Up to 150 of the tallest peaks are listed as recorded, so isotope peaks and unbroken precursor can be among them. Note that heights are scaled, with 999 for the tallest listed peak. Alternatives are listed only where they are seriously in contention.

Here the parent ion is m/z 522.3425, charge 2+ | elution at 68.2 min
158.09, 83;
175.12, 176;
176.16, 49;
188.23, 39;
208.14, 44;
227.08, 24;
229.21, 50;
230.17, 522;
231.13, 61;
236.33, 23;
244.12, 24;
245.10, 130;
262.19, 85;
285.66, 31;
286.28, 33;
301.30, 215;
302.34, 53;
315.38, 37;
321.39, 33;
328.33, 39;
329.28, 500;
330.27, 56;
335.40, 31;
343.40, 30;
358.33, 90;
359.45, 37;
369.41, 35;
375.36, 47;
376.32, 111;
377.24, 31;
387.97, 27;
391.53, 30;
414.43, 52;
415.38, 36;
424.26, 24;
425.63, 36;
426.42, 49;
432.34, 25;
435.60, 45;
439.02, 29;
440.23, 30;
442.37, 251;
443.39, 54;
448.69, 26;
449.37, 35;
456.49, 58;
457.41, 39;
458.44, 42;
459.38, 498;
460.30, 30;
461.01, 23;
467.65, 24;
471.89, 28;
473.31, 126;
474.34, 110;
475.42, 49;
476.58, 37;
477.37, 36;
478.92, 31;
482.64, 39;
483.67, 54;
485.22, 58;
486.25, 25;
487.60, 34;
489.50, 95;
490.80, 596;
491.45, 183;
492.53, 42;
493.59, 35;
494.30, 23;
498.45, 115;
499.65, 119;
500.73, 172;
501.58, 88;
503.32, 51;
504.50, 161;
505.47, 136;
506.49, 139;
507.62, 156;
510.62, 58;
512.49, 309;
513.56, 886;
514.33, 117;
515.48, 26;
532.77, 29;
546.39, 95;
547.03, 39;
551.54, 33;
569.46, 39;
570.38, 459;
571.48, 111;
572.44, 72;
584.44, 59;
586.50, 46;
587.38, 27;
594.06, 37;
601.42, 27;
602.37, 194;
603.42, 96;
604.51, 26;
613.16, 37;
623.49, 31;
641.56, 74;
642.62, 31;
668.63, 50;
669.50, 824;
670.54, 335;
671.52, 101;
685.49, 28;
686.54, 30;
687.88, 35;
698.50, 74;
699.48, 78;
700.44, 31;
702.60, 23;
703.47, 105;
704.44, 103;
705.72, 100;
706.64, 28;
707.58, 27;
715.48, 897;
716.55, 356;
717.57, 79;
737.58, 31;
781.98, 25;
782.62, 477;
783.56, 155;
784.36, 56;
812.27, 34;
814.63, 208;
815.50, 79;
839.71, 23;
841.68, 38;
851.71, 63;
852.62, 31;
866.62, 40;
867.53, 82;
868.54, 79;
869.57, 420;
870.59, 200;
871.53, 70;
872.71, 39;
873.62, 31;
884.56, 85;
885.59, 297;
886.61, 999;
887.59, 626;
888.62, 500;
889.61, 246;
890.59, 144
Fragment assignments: 175.12 (y(1)), 262.19 (y(2)), 375.36 (y(3)), 474.34 (y(4)), 602.37 (y(5)), 715.48 (y(6)), 329.28 (b(1)), 442.37 (b(2)), 570.38 (b(3)), 669.50 (b(4)), 782.62 (b(5)), 869.57 (b(6)), 158.09 (y(1)-NH3), 244.12 (y(2)-H2O), 698.50 (y(6)-NH3), 301.30 (a(1)), 358.33 (y(6)++ or y(3)-NH3), 513.56 (prec-H2O++), 443.39 (b(2) iso1), 571.48 (b(3) iso1), 603.42 (y(5) iso1), 670.54 (b(4) iso1), 716.55 (y(6) iso1), 783.56 (b(5) iso1), 870.59 (b(6) iso1)
Best match: [+229.1629]-VIQVLSR
Probability correct: 0.99
Molecular formula: C44[13C]4H87N12[15N]O12
Monoisotopic mass: 1042.6702 Da
Mass error: +0.3 ppm
Bond coverage: 6 of 6
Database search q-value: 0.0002
From protein: Chaperone protein ClpB 2 (clpB2, O34209)

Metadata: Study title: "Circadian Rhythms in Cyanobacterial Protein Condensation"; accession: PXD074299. Species of origin: Synechococcus elongatus PCC 7942 = FACHB-805. Recorded for this sample: strain: PCC 7942; time: dusk; extract: insoluble pellet fraction. Peptides were produced with trypsin as the protease. Instrument and fragmentation method: Orbitrap Fusion Lumos, CID. Fragment tolerance: 0.5 m/z.